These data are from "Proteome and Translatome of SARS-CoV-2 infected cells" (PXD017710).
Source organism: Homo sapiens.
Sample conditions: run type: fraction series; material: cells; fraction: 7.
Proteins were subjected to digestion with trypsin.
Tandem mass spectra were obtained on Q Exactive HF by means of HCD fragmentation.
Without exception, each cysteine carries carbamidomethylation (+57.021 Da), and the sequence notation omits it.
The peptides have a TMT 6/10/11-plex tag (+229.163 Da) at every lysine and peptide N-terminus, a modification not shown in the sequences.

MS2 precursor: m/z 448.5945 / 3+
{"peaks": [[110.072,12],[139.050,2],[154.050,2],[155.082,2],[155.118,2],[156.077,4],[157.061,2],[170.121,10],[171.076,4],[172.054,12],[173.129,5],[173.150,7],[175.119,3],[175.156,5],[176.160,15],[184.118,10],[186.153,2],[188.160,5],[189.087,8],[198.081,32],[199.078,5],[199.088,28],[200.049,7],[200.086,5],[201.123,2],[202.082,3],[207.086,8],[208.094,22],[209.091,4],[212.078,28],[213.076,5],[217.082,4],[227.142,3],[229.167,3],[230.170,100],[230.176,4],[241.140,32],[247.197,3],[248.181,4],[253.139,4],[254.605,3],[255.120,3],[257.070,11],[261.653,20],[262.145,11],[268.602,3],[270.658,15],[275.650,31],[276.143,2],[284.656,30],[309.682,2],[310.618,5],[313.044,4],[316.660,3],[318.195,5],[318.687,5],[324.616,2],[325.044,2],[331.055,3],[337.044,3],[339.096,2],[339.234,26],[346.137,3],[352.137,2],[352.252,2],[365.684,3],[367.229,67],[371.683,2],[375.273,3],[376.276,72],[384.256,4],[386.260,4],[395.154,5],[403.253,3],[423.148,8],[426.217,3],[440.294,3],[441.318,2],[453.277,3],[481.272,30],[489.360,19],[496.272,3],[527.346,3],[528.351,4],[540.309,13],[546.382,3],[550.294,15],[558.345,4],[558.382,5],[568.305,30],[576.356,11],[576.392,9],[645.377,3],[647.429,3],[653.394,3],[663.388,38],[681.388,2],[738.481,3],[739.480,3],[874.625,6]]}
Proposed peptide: HNSISEAK 99%
Mods: only the fixed ones; Error: +0.5 ppm; Cleavages seen: 6 of 7; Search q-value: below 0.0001; Source protein: 1-phosphatidylinositol 4,5-bisphosphate phosphodiesterase beta-3 (PLCB3, Q01970); Residues: 1103-1110; Species: Homo sapiens
Peak annotations: immonium H 110.072; internal SI-CO 173.129; b1++ 184.118; internal SE-CO 189.087; internal SI 201.123; internal NS 202.082; internal SE 217.082; tag ion 230.170; b2++ 241.140; b3-H2O++ 275.650; b3-NH3++ 276.143; b3++ 284.656; a1 339.234; b1 367.229; y1 376.276; a2 453.277; b2 481.272; a3 540.309; b3-H2O 550.294; y3-H2O 558.345; b3 568.305; y3 576.356; y4-H2O 645.377; a4 653.394; y4 663.388; b4 681.388